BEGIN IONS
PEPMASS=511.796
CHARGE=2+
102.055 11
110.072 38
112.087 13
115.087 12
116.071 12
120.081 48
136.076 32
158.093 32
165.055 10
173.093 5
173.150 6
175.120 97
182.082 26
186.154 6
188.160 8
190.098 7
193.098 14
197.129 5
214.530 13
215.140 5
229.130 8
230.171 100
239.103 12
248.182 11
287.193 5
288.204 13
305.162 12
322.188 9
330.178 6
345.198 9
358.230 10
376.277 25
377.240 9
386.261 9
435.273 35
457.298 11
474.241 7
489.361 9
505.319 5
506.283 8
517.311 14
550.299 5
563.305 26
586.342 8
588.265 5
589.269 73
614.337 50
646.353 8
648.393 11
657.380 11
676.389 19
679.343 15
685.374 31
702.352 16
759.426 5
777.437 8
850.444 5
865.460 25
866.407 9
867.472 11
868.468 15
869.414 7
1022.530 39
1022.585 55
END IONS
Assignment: (tmt)-FEGLTAR
Probability: 98%
Other possibilities: none found
Mods: a TMT 6/10/11-plex tag on the N-terminus
Chemical formula: C43[13C]4H76N11[15N]O13
Share of listed intensity explained: 41%
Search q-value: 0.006
Protein match: Serine/threonine-protein kinase 38 (STK38, Q15208)
Protein's organism: Homo sapiens
Precursor neutral mass: 1021.577 Da
Order not shown by the fragments: none
Interpreted peaks: 175.120 = y1+ | 517.311 = y5+ | 646.353 = y6+ | 377.240 = b1+ | 506.283 = b2+ | 563.305 = b3+ | 676.389 = b4+ | 777.437 = b5+ | 158.093 = y1-NH3+ | 229.130 = y2-NH3+ | 330.178 = y3-NH3+ | 759.426 = b5-H2O+ | 648.393 = a4+ | 1022.585 = parent+ | 102.055 = Imm-E | 112.087 = Imm-R-NH3 | 120.081 = Imm-F | 230.171 = whole tag

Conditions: In terms of species, the sample is from Homo sapiens. Conditions of this sample: strain: iPSC line with NKX2-1 GFP and SFTPC tdTomato reporters; material: iPSC-derived alveolar epithelial type 2 cells; genotype: doxycycline-inducible KRAS G12D in AAVS1; extract: whole proteome; tmt mix: doxycycline vs vehicle. Enzymatic digestion was performed using trypsin. These spectra were measured on Q Exactive HF-X. These are deconvoluted peaks, so an ion of higher charge, the precursor included, can appear at its 1+ m/z.